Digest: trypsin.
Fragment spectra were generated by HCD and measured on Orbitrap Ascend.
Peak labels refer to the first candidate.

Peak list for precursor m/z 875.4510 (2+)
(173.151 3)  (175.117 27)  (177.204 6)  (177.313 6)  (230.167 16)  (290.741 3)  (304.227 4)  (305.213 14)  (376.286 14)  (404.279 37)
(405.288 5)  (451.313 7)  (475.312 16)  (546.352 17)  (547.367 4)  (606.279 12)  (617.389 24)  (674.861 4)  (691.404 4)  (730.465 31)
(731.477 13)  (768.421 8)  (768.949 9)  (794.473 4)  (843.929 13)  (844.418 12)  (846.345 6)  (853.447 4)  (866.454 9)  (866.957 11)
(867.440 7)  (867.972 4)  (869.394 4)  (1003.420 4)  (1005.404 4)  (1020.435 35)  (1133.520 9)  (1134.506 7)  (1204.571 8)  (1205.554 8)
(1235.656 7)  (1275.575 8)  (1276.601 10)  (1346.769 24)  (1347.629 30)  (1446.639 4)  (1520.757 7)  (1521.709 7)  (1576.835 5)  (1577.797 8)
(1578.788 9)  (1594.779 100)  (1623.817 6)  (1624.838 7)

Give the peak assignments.
175.12 -> y1; 305.21 -> whole tag; 376.29 -> a1; 404.28 -> b1; 475.31 -> b2; 546.35 -> b3; 606.28 -> y5; 617.39 -> b4; 730.47 -> b5; 866.45 -> parent-18^2; 866.96 -> parent-18^2 isotope; 1003.42 -> y9-17; 1020.44 -> y9; 1133.52 -> y10; 1204.57 -> y11; 1275.58 -> y12

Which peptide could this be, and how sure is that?
#1 (tmtpro)-VAAALPGMESTQDR - 99%

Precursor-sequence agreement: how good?
The theoretical m/z is 875.4599, which gives an error of -10.1 ppm.

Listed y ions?
y1, y5, y9, y10, y11 and y12.

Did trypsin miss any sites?
Missed sites: 0.

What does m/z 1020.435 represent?
That's y9 at m/z 1020.435, in other words the last 9 residues (PGMESTQDR), charge 1+.